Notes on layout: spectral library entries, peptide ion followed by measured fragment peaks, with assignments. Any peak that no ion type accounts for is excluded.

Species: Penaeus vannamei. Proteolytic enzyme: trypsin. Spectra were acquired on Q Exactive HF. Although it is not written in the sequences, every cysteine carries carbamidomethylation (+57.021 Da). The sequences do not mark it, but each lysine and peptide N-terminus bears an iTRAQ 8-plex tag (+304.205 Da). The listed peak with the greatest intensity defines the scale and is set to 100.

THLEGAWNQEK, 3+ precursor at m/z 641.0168
110.071 100 H immonium
159.091 25 W immonium
272.162 22 b2(2+)
305.208 31 intact tag
393.225 12 b4(2+)
406.257 10 b1
421.735 33 b5(2+)
451.315 63 y1
457.254 20 b6(2+)
543.317 18 b2
562.348 8 y2-18
580.360 14 y2
913.500 13 b6
P(correct): 99%

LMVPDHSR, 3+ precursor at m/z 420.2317
104.053 25 M immonium
110.071 71 H immonium
175.119 24 y1
262.151 8 y2
306.148 21 y5(2+)
382.184 5 y3-17
390.297 8 a1
399.209 55 y3
418.290 100 b1
514.234 15 y4
521.337 13 a2
549.330 52 b2
593.278 5 y5-18
594.261 6 y5-17
611.288 63 y5
P(correct): 99%

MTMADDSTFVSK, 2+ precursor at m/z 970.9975
408.255 26 a1
436.249 100 b1
451.316 48 y1
519.285 10 b2-18
537.296 15 b2
538.349 37 y2
637.416 12 y3
668.344 20 b3
739.378 11 b4
854.402 20 b5
962.485 9 prec-17(2+)
1087.588 9 y7
1139.491 14 b8-18
1304.570 11 b9
1403.639 9 b10
P(correct): 99%

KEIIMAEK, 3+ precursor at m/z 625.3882
305.209 19 intact tag
369.257 32 b1(2+)
433.778 100 b2(2+)
451.314 47 y1
490.321 85 b3(2+)
546.862 66 b4(2+)
562.347 10 y2-18
580.358 19 y2
612.385 30 b5(2+)
619.380 6 prec-18(3+)
647.900 22 b6(2+)
651.395 31 y3
712.421 15 b7(2+)
737.510 8 b1
782.434 30 y4
895.522 23 y5
979.635 5 b3
1008.608 7 y6
1092.721 6 b4
1137.651 7 y7
P(correct): 99%